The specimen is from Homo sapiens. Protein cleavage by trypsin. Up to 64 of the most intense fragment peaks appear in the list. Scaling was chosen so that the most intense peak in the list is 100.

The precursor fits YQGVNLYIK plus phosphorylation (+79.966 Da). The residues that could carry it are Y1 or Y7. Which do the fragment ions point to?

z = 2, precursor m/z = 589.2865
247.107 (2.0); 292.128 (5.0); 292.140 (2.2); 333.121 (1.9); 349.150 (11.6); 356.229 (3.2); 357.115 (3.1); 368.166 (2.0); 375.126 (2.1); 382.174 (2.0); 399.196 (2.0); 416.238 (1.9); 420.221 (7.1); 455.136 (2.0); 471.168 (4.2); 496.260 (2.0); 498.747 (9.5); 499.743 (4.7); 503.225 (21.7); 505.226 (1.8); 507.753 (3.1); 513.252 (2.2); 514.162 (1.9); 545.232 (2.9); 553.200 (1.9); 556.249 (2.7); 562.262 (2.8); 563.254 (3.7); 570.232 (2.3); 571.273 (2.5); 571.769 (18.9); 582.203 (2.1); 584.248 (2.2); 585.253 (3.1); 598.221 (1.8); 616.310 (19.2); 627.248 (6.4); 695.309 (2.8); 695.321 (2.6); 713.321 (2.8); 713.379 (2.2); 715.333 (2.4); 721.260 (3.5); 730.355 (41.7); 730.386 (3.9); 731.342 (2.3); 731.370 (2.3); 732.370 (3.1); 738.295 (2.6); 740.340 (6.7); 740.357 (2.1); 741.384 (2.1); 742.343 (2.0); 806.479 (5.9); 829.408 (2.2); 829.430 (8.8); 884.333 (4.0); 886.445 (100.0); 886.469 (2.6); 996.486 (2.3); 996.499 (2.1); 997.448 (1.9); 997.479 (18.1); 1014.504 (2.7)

A modification at Y7 accounts for y3+ at 503.225, y5+ at 730.355 and y7+ at 886.445, whereas one at Y1 does not. With the modification at Y7, the peptide reads YQGVNLY(+79.97)IK.

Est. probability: 0.99
Peak annotations: 292.128 = b2+; 349.150 = b3+; 399.196 = internal QGVN; 471.168 = internal NLY(+79.97); 503.225 = y3+; 507.753 = y8++; 545.232 = b5-NH3+; 562.262 = b5+; 570.232 = internal VNLY(+79.97); 584.248 = internal NLY(+79.97)I; 616.310 = y4+; 713.321 = y5-NH3+; 730.355 = y5+; 829.430 = y6+; 886.445 = y7+; 997.479 = y8-NH3+; 1014.504 = y8+